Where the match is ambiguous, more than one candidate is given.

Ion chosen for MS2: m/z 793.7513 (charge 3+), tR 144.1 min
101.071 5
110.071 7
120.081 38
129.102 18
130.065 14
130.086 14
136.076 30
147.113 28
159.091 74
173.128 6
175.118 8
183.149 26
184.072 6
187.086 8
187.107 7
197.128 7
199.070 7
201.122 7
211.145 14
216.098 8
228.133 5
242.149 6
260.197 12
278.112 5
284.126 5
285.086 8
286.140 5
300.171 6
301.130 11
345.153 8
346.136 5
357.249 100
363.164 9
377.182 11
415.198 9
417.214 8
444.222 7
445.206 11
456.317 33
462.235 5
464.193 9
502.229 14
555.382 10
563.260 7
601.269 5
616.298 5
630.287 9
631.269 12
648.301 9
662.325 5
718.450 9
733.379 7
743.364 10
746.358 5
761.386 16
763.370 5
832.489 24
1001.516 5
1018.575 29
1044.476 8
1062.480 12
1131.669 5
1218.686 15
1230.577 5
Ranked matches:
- QSFVGEIWDVSLWNYVVPIK: 99%
Modifications: none
Elemental formula: C115H167N25O30
Theoretical neutral mass: 2378.2311 Da
Backbone bonds with an ion: 16 of 19
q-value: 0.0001
Protein match: Pentraxin family member (Mptx2, D3YYJ7)
Organism: Mus musculus
Observed mass: 2378.232 Da
Ions assigned: 147.113 y1+ | 260.197 y2+ | 357.249 y3+ | 456.317 y4+ | 555.382 y5+ | 718.450 y6+ | 832.489 y7+ | 1018.575 y8+ | 1131.669 y9+ | 1218.686 y10+ | 216.098 b2+ | 363.164 b3+ | 462.235 b4+ | 648.301 b6+ | 761.386 b7+ | 1062.480 b9+ | 129.102 y1-H2O+ | 130.086 y1-NH3+ | 199.070 b2-NH3+ | 345.153 b3-H2O+ | 346.136 b3-NH3+ | 444.222 b4-H2O+ | 445.206 b4-NH3+ | 502.229 b5-NH3+ | 630.287 b6-H2O+ | 631.269 b6-NH3+ | 743.364 b7-H2O+ | 1044.476 b9-H2O+ | 1230.577 b11-H2O+ | 101.071 a1+ | 173.128 int(SL-CO) | 183.149 int(PI-CO) | 187.107 int(VS) | 197.128 int(VP) | 201.122 int(SL) | 211.145 int(PI) | 278.112 int(NY) | 286.140 int(VGE) | 300.171 int(IW) | 301.130 int(WN) | 377.182 int(NYV) | 415.198 int(IWD) | 464.193 int(WNY) | 563.260 int(WNYV) | 120.081 imm. F | 136.076 imm. Y | 159.091 imm. W

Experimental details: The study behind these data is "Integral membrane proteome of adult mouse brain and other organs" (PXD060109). The sample originates from Mus musculus. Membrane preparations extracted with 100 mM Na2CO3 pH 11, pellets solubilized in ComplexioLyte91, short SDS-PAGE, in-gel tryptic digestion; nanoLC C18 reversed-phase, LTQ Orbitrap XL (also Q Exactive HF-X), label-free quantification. The sample: genotype: wild type; material: intestine; extract: integral membrane fraction (carbonate-extracted); time: adult. Peptides were produced with trypsin as the protease.